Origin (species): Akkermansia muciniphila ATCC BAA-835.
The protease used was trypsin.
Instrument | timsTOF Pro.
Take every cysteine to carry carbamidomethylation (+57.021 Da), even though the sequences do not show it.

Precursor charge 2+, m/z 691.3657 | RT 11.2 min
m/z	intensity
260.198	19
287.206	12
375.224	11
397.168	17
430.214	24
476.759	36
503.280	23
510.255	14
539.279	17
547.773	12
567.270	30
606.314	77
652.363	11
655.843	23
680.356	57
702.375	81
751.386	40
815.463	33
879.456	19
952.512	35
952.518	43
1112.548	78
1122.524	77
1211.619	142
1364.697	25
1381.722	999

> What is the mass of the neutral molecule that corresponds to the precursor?
Computed: 1380.717 Da. Method: (m/z − 1.00728) × 2.

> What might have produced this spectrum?
AVVCHLAQQDLK (99%)

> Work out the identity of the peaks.
1381.722 (precursor); 1211.619 (y10); 702.375 (y6); 1112.548 (y9); 606.314 (y10^2); 1122.524 (b10); 680.356 (b6); 952.518 (y8); 751.386 (b7); 476.759 (y8^2); 815.463 (y7); 567.270 (b5); 430.214 (b4); 655.843 (y11^2); 503.280 (y4); 260.198 (y2); 879.456 (b8); 397.168 (internal VCH); 539.279 (a5); 547.773 (y9-H2O^2); 375.224 (y3); 652.363 (a6)